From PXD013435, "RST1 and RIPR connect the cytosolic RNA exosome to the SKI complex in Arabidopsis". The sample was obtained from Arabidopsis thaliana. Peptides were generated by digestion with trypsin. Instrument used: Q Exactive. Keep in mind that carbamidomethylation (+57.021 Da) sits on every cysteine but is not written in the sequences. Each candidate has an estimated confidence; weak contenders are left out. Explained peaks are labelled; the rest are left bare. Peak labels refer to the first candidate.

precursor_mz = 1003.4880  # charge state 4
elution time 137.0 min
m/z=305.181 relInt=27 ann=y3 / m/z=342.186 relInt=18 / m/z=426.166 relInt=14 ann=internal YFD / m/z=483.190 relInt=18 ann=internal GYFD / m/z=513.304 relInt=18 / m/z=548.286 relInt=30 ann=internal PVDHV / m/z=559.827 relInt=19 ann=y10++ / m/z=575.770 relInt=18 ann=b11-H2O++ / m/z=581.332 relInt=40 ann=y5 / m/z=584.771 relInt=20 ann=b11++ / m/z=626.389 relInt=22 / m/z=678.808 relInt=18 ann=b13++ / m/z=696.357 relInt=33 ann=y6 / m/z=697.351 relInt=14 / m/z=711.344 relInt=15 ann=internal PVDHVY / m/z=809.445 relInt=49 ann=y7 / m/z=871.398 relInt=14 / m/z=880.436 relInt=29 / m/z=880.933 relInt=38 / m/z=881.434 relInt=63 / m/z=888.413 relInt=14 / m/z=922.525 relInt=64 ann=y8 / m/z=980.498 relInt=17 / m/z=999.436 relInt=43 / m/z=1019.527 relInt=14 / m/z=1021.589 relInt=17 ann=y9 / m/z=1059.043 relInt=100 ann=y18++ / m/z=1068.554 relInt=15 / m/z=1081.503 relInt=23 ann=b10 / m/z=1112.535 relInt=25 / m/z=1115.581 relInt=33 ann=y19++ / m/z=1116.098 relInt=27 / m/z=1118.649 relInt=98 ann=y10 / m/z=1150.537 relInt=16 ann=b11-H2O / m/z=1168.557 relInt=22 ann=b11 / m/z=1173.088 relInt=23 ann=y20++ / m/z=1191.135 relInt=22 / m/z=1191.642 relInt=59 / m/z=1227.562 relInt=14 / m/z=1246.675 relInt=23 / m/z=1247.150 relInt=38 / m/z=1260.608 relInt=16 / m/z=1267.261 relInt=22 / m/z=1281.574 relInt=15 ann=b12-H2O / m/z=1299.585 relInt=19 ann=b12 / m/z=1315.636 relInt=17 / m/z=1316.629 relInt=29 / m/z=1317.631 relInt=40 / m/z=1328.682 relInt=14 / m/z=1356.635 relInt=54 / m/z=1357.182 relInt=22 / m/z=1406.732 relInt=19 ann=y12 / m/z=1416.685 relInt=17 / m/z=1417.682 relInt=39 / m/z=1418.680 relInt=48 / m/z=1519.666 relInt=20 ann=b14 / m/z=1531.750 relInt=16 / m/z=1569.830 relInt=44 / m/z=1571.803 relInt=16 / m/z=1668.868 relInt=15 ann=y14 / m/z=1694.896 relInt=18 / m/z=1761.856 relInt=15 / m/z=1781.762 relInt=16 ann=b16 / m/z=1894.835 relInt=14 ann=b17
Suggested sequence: VLACDLHSGQSMGYFDIPVDHVYCQPVILDYLASK (confident)
Mods: only the fixed ones
Molecular formula: C180H272N44O54S3
Monoisotopic mass: 4009.9053 Da
Bonds covered: 17 of 34
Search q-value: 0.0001
Neutral mass: 4009.923 Da
Stretches of unproven order: V1-Q10, P18-H21, V22-Y23, C24-Q25, Y31-L32, A33-K35